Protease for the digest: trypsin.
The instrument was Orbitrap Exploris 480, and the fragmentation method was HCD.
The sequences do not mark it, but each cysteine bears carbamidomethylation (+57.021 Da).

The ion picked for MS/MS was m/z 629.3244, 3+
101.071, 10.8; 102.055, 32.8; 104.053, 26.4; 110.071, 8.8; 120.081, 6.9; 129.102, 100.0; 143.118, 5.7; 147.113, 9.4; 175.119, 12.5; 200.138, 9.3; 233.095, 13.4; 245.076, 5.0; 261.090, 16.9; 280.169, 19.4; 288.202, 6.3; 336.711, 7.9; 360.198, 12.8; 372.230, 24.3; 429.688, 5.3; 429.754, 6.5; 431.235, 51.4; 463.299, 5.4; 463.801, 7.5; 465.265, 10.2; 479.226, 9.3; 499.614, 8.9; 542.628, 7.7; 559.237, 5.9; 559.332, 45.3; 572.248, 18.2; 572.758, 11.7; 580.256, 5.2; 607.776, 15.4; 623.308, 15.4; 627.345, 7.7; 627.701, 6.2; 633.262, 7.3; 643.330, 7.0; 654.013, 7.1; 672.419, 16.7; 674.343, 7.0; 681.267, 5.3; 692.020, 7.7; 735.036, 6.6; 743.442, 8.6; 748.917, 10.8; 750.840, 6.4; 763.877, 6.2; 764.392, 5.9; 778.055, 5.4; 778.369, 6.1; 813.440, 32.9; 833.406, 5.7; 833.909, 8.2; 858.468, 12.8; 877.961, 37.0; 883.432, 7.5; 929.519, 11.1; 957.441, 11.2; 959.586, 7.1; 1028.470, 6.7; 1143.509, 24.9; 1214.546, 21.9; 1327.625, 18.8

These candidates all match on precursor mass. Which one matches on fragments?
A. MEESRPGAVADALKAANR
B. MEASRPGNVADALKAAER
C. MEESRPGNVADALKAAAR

Answer: A

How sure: very strong, 99%
Annotation: immonium E = 102.055; immonium M = 104.053; y1 = 175.119; internal-KA = 200.138; a2 = 233.095; b2 = 261.090; y5(2+) = 280.169; y6(2+) = 336.711; y3 = 360.198; y7(2+) = 372.230; b8(2+) = 429.688; y4 = 431.235; y9(2+) = 465.265; b9(2+) = 479.226; y15(3+) = 499.614; y16(3+) = 542.628; y5 = 559.332; b11(2+) = 572.248; b12(2+) = 607.776; prec-H2O(3+) = 623.308; y13(2+) = 627.345; b5 = 633.262; y6 = 672.419; y7 = 743.442; y15(2+) = 748.917; b15(2+) = 763.877; y16(2+) = 813.440; y8 = 858.468; y17(2+) = 877.961; y9 = 929.519; b9 = 957.441; b10 = 1028.470; b11 = 1143.509; b12 = 1214.546; b13 = 1327.625